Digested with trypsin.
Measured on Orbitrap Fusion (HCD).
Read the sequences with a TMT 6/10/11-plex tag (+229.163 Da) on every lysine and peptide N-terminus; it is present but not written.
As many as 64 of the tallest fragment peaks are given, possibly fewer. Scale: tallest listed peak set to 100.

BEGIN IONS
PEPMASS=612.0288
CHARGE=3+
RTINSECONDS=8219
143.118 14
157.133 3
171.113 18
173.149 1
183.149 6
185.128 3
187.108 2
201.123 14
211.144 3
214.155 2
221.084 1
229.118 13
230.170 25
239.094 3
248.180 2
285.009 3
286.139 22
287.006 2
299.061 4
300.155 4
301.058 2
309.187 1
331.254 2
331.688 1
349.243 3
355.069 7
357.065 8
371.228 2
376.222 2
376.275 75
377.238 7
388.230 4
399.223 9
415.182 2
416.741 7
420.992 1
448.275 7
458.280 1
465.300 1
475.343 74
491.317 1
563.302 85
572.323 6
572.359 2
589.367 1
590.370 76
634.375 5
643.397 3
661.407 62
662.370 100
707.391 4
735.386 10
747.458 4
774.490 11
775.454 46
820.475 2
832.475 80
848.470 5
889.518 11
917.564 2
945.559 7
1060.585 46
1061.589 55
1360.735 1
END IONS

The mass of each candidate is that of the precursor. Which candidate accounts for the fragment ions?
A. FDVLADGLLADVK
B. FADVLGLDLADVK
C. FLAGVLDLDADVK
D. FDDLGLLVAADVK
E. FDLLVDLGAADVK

Option B. Matched fragment ions of the b and y series: 8 for A, 14 for B, 7 for C, 5 for D and 5 for E.

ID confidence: near certain, 99%
Annotated peaks: int LG-28 = 143.118, int LA-28 = 157.133, int LG = 171.113, int LA = 185.128, int LD-28 = 201.123, int LD = 229.118, whole tag = 230.170, int ADV = 286.139, int DLA = 300.155, a1 = 349.243, y1 = 376.275, b1 = 377.238, int ADVL = 399.223, int DLAD = 415.182, b2 = 448.275, y2 = 475.343, b3 = 563.302, y3-18 = 572.359, y3 = 590.370, a4 = 634.375, y4-18 = 643.397, y4 = 661.407, b4 = 662.370, a5 = 747.458, y5 = 774.490, b5 = 775.454, b6 = 832.475, y6 = 889.518, a7 = 917.564, b7 = 945.559, b8 = 1060.585, b8 13C = 1061.589
Apparently also in the isolation window: IDNYIPIF [z=2] - y3 = 376.222, b2 = 458.280, b3 = 572.323, b4 = 735.386, b5 = 848.470